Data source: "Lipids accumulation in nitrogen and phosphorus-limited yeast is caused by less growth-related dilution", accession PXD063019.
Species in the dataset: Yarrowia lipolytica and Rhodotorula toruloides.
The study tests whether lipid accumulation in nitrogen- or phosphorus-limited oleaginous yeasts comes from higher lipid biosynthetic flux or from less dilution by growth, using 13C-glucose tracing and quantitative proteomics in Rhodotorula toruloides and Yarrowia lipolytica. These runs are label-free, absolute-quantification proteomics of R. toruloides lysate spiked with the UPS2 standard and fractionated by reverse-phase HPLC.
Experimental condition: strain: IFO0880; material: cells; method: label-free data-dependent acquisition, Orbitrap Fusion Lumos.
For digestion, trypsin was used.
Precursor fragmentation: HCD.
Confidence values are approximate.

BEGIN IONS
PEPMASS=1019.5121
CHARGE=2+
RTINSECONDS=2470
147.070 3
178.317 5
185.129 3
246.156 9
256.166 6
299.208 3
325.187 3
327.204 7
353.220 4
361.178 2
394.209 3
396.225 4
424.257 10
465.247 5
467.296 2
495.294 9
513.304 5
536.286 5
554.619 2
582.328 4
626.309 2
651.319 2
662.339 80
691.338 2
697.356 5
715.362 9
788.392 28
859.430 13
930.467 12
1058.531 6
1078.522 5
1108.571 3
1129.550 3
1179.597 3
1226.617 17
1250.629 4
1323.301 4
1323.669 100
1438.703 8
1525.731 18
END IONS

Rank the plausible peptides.
LAAASVSDPPAQAAPSAATDAR [99%]

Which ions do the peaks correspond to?
y2 246.156, y3 361.178, y7 691.338, y8 788.392, y9 859.430, y10 930.467, y11 1058.531, y12 1129.550, y13 1226.617, y14 1323.669, y14^2 662.339, y15 1438.703, y16 1525.731, b2 185.129, b3 256.166, b4 327.204, b6 513.304, b8 715.362, b12 1108.571, b13 1179.597, b14 1250.629, b5-H2O 396.225, b6-H2O 495.294, b7-H2O 582.328, b8-H2O 697.356, a4 299.208, int. PPAQ 394.209, int. PPAQA 465.247, int. PPAQAA 536.286

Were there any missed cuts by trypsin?
The peptide contains none.

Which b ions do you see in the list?
b2, b3, b4, b6, b8, b12, b13 and b14.

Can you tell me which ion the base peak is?
m/z 1323.669 is y14: the last 14 residues (PPAQAAPSAATDAR), charge 1+.